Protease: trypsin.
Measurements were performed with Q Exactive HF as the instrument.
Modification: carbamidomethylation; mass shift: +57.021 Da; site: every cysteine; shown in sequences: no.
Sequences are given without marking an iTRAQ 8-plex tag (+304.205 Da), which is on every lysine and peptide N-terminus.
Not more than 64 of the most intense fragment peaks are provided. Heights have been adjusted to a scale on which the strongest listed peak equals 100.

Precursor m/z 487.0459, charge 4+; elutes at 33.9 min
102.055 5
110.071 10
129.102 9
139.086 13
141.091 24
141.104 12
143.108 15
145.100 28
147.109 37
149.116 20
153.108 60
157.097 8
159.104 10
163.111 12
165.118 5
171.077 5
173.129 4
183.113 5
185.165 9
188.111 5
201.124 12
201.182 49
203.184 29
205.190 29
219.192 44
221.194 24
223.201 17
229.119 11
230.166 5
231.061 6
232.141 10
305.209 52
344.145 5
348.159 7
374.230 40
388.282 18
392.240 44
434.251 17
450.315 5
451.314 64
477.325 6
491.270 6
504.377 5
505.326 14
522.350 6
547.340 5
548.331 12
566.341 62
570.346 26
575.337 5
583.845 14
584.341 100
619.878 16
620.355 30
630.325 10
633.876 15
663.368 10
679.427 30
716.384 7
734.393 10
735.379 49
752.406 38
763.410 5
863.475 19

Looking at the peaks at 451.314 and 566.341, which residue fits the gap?
Spacing 115.027 -> aspartate (D), residue mass 115.027.

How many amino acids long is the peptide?
Residues: 9.

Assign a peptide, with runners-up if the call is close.
SLDDKVLDK
How sure: 99%

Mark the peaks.
cleaved tag 305.209, int. LDD 344.145, b1 392.240, y1 451.314, b2 505.326, y2-H2O 548.331, y2 566.341, b5-H2O++ 575.337, b5++ 584.341, b3 620.355, b6++ 633.876, y3 679.427, b4 735.379

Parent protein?
Sulfotransferase (SULT1C4, A0A452EHK5), residues 221 to 229 (other genes whose proteins hold it: 2).